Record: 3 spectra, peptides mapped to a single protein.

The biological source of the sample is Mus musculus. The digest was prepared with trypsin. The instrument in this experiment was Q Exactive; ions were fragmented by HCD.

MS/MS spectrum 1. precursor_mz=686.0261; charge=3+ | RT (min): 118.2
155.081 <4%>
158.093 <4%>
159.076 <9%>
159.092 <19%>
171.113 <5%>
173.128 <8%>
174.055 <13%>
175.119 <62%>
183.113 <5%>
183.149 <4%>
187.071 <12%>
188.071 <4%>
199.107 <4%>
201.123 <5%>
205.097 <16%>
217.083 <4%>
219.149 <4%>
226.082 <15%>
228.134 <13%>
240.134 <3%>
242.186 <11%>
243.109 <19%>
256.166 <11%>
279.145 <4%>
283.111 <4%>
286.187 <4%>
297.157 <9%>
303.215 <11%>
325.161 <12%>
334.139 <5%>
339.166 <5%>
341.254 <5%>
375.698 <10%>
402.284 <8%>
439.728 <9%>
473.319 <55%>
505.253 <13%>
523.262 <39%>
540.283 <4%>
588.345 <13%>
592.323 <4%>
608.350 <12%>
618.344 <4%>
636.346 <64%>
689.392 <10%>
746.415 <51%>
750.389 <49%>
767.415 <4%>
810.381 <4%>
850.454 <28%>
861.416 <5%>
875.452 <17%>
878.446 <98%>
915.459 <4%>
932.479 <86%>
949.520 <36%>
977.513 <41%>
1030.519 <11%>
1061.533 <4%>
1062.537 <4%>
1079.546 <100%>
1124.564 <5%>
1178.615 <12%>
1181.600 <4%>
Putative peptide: [-17.0265]-QGRPTINQVFGEGTDAVKR
Estimated probability: 99%
Other possibilities: none close
Peak annotations:
y(1) +R	175.12
y(2) +K	303.22
y(3) +V	402.28
y(4) +A	473.32
y(5) +D	588.35
y(6) +T	689.39
y(7) +G	746.42
y(8) +E	875.45
y(9) +G	932.48
y(10) +F	1079.55
y(11) +V	1178.62
b(3) +[-17.0265]-QGR	325.16
b(5) +PT	523.26
b(6) +I	636.35
b(7) +N	750.39
b(7)²⁺	375.70
b(8) +Q	878.45
b(8)²⁺	439.73
b(9) +V	977.51
b(11) +FG	1181.60
y(1)-NH3	158.09
y(2)-NH3	286.19
y(9)-NH3	915.46
y(10)-H2O	1061.53
b(5)-H2O	505.25
b(8)-NH3	861.42
a(6)	608.35
a(8)	850.45
a(9)	949.52
internal GT	159.08
internal AV	171.11
internal GE	187.07
internal PT	199.11
internal FG	205.10
internal TD	217.08
internal IN	228.13
internal NQ	243.11
internal FGE	334.14
y(10)-H2O iso1	1062.54

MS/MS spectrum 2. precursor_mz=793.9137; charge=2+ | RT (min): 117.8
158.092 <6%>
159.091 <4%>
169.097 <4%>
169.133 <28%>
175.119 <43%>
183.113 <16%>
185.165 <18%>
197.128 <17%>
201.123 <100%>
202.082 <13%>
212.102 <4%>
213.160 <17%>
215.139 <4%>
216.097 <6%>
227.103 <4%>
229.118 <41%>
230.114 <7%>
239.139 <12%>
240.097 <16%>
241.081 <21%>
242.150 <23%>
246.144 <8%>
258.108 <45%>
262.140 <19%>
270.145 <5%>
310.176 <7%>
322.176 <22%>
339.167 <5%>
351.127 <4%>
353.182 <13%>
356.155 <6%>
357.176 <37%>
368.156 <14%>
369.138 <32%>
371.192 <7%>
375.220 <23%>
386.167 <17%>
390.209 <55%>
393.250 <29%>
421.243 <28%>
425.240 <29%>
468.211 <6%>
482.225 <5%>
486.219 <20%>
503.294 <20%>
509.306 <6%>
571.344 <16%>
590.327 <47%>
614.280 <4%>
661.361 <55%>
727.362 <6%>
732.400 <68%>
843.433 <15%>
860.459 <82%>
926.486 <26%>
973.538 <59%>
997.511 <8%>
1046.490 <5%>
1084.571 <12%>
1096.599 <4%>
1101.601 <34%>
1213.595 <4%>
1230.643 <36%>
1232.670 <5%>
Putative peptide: DLQEQLQAASISQR
Estimated probability: 99%
Other possibilities: none close
Peak annotations:
y(1) +R	175.12
y(3) +SQ	390.21
y(4) +I	503.29
y(5) +S	590.33
y(6) +A	661.36
y(7) +A	732.40
y(8) +Q	860.46
y(9) +L	973.54
y(10) +Q	1101.60
y(11) +E	1230.64
b(2) +DL	229.12
b(3) +Q	357.18
b(4) +E	486.22
b(5) +Q	614.28
b(6) +L	727.36
y(1)-NH3	158.09
y(8)-NH3	843.43
y(10)-NH3	1084.57
b(3)-H2O	339.17
b(4)-H2O	468.21
a(2)	201.12
internal AAS-H2O	212.10
internal SQ	216.10
internal AAS	230.11
internal QE-H2O	240.10
internal LQ	242.15
internal QE	258.11
internal LQE-H2O	353.18
internal QEQ-H2O	368.16
internal LQE	371.19
internal QEQ	386.17

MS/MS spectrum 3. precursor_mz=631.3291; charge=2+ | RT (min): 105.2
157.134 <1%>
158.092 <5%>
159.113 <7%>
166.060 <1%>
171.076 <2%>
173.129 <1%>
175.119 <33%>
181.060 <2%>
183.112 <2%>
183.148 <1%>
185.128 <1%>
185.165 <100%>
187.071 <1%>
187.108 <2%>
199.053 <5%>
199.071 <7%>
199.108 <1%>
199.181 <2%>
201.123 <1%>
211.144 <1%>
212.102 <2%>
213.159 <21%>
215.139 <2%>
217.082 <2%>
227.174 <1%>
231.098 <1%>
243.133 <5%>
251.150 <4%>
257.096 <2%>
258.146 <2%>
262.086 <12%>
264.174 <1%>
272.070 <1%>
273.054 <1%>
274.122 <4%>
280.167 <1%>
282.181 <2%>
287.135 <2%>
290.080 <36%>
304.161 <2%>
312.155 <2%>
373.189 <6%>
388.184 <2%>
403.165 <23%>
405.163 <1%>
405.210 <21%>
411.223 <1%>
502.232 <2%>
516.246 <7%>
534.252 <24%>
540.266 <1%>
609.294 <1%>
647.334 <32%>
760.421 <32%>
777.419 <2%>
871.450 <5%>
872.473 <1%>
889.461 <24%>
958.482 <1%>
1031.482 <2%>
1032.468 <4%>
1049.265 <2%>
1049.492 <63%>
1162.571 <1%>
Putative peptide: VIC[+57.0215]ELLETER
Estimated probability: 99%
Other possibilities: none close
Peak annotations:
y(1) +R	175.12
y(2) +E	304.16
y(3) +T	405.21
y(4) +E	534.25
y(5) +L	647.33
y(6) +L	760.42
y(7) +E	889.46
y(8) +C[+57.0215]	1049.49
y(9) +I	1162.57
b(2) +VI	213.16
b(3) +C[+57.0215]	373.19
b(4) +E	502.23
b(8)	958.48
y(1)-NH3	158.09
y(2)-NH3	287.14
y(3)-NH3	388.18
y(4)-H2O	516.25
y(7)-H2O	871.45
y(8)-H2O	1031.48
y(8)-NH3	1032.47
a(2)	185.17
internal LL-CO	199.18
internal EL-CO	215.14
internal LL	227.17
internal ET	231.10
internal EL	243.13
internal C[+57.0215]E-CO	262.09
internal C[+57.0215]E-H2O	272.07
internal IC[+57.0215]	274.12
internal C[+57.0215]E	290.08
internal IC[+57.0215]E	403.17

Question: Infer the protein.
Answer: Rho guanine nucleotide exchange factor TIAM1 (Tiam1, Q60610).